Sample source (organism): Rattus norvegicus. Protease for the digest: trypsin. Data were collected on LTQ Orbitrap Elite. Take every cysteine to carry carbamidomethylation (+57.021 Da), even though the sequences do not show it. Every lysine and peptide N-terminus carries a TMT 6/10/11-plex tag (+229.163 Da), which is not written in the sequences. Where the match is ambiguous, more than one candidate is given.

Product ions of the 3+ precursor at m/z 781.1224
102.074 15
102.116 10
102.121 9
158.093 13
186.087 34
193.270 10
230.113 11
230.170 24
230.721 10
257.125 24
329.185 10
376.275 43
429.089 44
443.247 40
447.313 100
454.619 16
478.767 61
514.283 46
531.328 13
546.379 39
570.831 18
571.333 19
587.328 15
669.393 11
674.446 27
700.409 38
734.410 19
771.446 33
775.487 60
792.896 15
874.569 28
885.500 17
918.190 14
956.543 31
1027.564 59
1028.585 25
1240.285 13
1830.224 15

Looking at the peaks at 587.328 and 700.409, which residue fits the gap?
The observed gap, 113.081, agrees with the residue mass of leucine or isoleucine (L/I), 113.084.

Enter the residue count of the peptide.
19 residues in total.

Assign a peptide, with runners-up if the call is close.
LEDIANAALAANAVTQVAK - firm, 99%

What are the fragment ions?
  447.313 y2
  775.487 y5
  1027.564 b8
  376.275 y1
  546.379 y3
  700.409 b4
  186.087 int(AN)
  771.446 b5
  956.543 b7
  874.569 y6
  674.446 y4
  257.125 int(ANA)
  230.170 intact tag
  885.500 b6
  587.328 b3
  158.093 int(AN-CO)
  230.113 int(TQ)
  329.185 int(VTQ)

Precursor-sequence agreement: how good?
A theoretical m/z of 781.1212 puts the error at +1.5 ppm.

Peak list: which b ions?
b3, b4, b5, b6, b7 and b8.